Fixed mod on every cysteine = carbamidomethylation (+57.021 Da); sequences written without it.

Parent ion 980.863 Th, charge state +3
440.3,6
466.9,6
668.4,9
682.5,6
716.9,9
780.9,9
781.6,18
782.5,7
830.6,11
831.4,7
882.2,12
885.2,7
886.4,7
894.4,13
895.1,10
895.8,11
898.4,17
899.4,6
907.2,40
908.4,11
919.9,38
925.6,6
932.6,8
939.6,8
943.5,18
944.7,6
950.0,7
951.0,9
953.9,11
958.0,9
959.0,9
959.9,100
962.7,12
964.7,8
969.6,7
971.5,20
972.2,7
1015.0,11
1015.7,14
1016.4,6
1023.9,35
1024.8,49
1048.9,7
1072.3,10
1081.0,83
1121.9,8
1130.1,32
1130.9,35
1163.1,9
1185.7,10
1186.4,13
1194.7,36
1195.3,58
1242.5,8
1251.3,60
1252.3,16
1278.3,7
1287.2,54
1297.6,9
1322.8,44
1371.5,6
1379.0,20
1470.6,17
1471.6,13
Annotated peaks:
932.6,y8
466.9,y8++
716.9,y13++
830.6,y15++
895.1,y16++
959.9,y17++
1081.0,y19++
1130.1,y20++
1194.7,y21++
1251.3,y22++
882.2,y24+++
1379.0,y25++
919.9,y25+++
943.5,y26+++
440.3,b5
682.5,b7
781.6,b8
1015.0,y18-H2O++
1185.7,y21-H2O++
1023.9,y18++ or b10
782.5,b8 iso1
Best hit: IAIAALEVLEEENLAENADKM[Oxidation]GAILRK (confidence 90%)
Chemical formula: C127H218N34O43S; Theoretical neutral mass: 2939.5638 Da; Residues the ladder does not order: L9-E10, N13-L14, A15-D19, K20-K27

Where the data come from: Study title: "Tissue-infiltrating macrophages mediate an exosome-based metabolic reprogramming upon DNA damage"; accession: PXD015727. This one is from Mus musculus. Proteins were subjected to digestion with trypsin. Instrument of acquisition: LTQ Orbitrap. Expect fragment mass errors of up to 0.5 m/z.